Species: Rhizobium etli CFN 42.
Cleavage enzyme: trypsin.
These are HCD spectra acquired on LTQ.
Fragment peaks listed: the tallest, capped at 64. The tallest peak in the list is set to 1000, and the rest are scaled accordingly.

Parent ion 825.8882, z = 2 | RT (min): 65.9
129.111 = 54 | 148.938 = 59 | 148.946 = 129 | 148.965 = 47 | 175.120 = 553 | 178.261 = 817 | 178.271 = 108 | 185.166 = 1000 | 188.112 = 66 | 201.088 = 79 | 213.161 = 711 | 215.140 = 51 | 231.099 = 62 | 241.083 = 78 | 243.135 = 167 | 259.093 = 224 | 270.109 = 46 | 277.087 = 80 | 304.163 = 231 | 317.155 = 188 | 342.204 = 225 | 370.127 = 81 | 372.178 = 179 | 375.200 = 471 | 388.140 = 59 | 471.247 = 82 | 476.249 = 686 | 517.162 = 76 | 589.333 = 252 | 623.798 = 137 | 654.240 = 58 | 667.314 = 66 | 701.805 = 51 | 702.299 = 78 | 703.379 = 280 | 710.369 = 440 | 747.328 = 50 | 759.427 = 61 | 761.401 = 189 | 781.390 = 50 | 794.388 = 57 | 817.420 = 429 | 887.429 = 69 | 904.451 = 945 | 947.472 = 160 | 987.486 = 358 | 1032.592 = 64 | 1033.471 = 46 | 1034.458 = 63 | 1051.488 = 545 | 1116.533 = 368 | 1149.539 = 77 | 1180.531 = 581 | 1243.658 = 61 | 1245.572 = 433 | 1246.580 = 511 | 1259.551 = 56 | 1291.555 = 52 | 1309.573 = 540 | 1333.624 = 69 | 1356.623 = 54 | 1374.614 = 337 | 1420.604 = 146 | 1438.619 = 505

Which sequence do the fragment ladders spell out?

The precursor has m/z 825.8882 and charge 2+, which gives a neutral mass of 1649.762 Da.

y-ion series, C-terminus onward, starting at 19.018 (water plus a proton):
y1 175.120: +156.102 = R
y2 304.163: +129.043 = E
y3 375.200: +71.037 = A
y4 476.249: +101.049 = T
y5 589.333: +113.084 = L/I
y6 703.379: +114.046 = N
y7 817.420: +114.041 = N
y8 904.451: +87.031 = S
y9 1051.488: +147.037 = M(+15.99)
y10 1180.531: +129.043 = E
y11 1309.573: +129.042 = E
y12 1438.619: +129.046 = E
Between the last y ion and the whole peptide (MH+): 212.15 = a gap that fits L/I + V (order open)

b-ion ladder, read starting at the N-terminus, from a single proton (1.007):
b2 213.161: +212.154 = a gap that fits L/I + V (order open)
b3 342.204: +129.043 = E
b4 471.247: +129.043 = E
b6 747.328: +276.081 = a gap that fits E + M(+15.99) (order open)

Sequence with mass gaps: <gap 212.154>EEEM[+15.9949]SNNLTAER. L is written for L/I.

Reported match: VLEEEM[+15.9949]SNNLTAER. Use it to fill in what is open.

212.154 Da is VL, whose residues add up to 212.152.
Its calculated mass is 1649.757 Da, and the precursor gives 1649.762.

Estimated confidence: 99%
Fragment assignments: 185.166 a2 | 904.451 y8 | 213.161 b2 | 476.249 y4 | 1180.531 y10 | 175.120 y1 | 1051.488 y9 | 1309.573 y11 | 1246.580 y11-64 isotope | 1438.619 y12 | 375.200 y3 | 1245.572 y11-64 | 817.420 y7 | 1116.533 y10-64 | 987.486 y9-64 | 1374.614 y12-64 | 703.379 y6 | 589.333 y5 | 304.163 y2 | 342.204 b3 | 259.093 int EE | 372.178 int LEE | 243.135 int LE | 1420.604 y12-18 | 471.247 b4 | 370.127 int EEE-18 | 277.087 int EM[+15.9949] | 201.088 int AE | 241.083 int EE-18 | 887.429 y8-17 | 1034.458 y9-17 | 231.099 int EE-28 | 388.140 int EEE | 1259.551 b11-17 | 1291.555 y11-18 | 215.140 int LT | 747.328 b6 | 1033.471 y9-18